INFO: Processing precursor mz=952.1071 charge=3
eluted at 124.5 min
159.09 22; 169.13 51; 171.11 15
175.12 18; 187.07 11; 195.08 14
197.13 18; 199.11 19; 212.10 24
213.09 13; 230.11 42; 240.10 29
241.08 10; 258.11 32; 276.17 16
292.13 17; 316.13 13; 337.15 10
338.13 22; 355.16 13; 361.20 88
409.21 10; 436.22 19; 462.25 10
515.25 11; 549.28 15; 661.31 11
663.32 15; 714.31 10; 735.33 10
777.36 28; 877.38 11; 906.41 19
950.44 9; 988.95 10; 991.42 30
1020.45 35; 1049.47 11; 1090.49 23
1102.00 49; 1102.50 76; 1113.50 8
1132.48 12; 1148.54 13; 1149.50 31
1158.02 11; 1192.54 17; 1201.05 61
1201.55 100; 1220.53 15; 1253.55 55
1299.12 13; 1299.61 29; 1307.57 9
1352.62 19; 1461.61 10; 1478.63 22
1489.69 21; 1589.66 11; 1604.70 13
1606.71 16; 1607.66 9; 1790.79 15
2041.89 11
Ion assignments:
175.12: y1 +R
361.20: y2 +W
661.31: y5 +NAD
877.38: y7 +SE
991.42: y8 +N
1090.49: y9 +V
1253.55: y10 +Y
1352.62: y11 +V
1489.69: y12 +H
1604.70: y13 +D
1790.79: y14 +W
988.95: y16^2+ +SV
1102.00: y18^2+ +PE
1201.05: y20^2+ +PT
258.11: b2 +QE
355.16: b3 +P
1192.54: y20-17^2+
240.10: b2-18
241.08: b2-17
337.15: b3-18
338.13: b3-17
436.22: b4-18
230.11: a2
169.13: int. PV-28
171.11: int. PT-28
197.13: int. PV
199.11: int. PT
714.31: int. PESVWD
159.09: immonium W
1102.50: y18^2+ M+1
1201.55: y20^2+ M+1
Proposed peptide: QEPVPTPESVWDHVYVNSENADWR
Assignment confidence: 99%
Lower-ranked matches: none
Chemical formula: C127H180N34O42
Theoretical neutral mass: 2853.2994 Da
Precursor error: +0.0 ppm
Explained intensity: 65%
Bond coverage: 16 of 23
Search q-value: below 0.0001
Protein: 2-oxoisovalerate dehydrogenase subunit alpha (B9G79_13735, A0A1Z3NAT5)
Species: Bdellovibrio bacteriovorus
Residues whose order the peaks leave open: Q1-E2, P5-T6, P7-E8, S9-V10, S18-E19, N20-D22
Likely interfering peptide: GETQVTDQLTGYGQWEYQIQGNSAENENNSWTR (4+, m/z 951.67): b2 187.07, y2 276.17, y3 462.25, b5 515.25, y4 549.28, y5 663.32, y6 777.36, y7 906.41, y8 1020.45, y10 1220.53, y13 1478.63

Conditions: Sample conditions: organism: Bdellovibrio bacteriovorus; material: cells; extract: whole cell extract; method: Q Exactive, HCD, 120 min gradient. The digest was prepared with trypsin. Method used for fragmentation: HCD.